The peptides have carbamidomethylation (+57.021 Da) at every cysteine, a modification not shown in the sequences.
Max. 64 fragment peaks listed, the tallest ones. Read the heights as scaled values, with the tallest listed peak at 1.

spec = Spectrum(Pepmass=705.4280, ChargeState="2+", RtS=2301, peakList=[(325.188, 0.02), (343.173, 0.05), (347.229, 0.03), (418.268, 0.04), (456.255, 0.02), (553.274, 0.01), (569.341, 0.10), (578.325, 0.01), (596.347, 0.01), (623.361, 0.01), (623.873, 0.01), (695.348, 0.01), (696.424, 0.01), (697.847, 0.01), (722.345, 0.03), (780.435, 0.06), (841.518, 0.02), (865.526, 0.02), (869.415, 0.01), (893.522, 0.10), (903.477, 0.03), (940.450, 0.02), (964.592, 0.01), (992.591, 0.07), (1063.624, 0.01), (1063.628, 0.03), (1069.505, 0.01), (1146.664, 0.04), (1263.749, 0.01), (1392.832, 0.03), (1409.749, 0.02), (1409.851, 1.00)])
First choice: RADLIPNLVATVK
Assignment confidence: 99%
Modifications: none
Molecular formula: C63H112N18O18
Theoretical neutral mass: 1408.8402 Da
Precursor error: +0.9 ppm
Bond coverage: 8 of 12
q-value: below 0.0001
Taxon: Caulobacter vibrioides
Observed mass: 1408.841 Da
Peak identities:
m/z 347.23: y3
m/z 418.27: y4
m/z 841.52: y8
m/z 343.17: b3
m/z 456.26: b4
m/z 569.34: b5
m/z 780.44: b7
m/z 893.52: b8
m/z 992.59: b9
m/z 1063.62: b10
m/z 1263.75: b12
m/z 325.19: b6-NH3 2+
m/z 1146.66: b11-H2O
m/z 623.36: b12-H2O 2+
m/z 623.87: b12-NH3 2+
m/z 865.53: a8
m/z 964.59: a9
m/z 696.42: precursor-H2O 2+
m/z 1409.85: precursor

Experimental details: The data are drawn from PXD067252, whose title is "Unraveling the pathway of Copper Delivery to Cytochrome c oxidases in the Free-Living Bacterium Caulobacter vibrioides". The sample was obtained from Caulobacter vibrioides NA1000. Conditions of this sample: strain: NA1000; material: whole cells. Protease: trypsin. Instrument used: timsTOF Pro.